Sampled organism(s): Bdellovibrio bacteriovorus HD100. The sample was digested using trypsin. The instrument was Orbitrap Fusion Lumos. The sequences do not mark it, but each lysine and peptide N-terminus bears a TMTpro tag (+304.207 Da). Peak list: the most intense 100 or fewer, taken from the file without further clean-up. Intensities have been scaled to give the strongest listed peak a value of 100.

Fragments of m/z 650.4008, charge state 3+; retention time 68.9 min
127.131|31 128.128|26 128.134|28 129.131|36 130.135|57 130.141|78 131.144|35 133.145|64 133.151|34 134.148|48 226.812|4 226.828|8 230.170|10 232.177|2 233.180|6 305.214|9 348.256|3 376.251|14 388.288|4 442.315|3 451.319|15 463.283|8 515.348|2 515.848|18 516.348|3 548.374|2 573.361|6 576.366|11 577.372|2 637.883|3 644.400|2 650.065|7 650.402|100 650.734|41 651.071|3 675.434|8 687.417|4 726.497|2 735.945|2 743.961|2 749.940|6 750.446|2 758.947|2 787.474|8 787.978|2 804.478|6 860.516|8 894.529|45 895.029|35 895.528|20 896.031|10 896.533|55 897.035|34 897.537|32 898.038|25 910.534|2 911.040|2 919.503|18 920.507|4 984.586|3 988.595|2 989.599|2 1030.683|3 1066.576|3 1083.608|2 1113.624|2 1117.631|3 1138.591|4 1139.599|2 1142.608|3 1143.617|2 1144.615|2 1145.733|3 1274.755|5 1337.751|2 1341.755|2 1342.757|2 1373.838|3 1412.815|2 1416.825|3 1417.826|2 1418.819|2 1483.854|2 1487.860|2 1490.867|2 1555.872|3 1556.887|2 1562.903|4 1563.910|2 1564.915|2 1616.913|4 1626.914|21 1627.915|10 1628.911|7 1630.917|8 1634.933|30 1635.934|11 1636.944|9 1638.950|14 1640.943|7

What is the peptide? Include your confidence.
ASLVEDFKK
Confidence in the match: 99%

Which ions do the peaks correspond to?
reporter = 127.131, reporter = 128.128, reporter = 128.134, reporter = 129.131, reporter = 130.135, reporter = 130.141, reporter = 131.144, reporter = 133.145, reporter = 133.151, reporter = 134.148, whole tag = 305.214, a1 = 348.256, b1 = 376.251, y2++ = 442.315, y1 = 451.319, b2 = 463.283, y3++ = 515.848, y3++ M+1 = 516.348, a3 = 548.374, y4++ = 573.361, b3 = 576.366, b3 M+1 = 577.372, y5++ = 637.883, p-H2O+++ = 644.400, p+++ = 650.402, p+++ M+1 = 650.734, p+++ M+2 = 651.071, b4 = 675.434, y6++ = 687.417, y7++ = 743.961, b8++ = 749.940, b8++ M+1 = 750.446, y8++ = 787.474, y8++ M+1 = 787.978, b5 = 804.478, b6 = 919.503, b6 M+1 = 920.507, y3 = 1030.683, b7 = 1066.576, y5 = 1274.755, y6 = 1373.838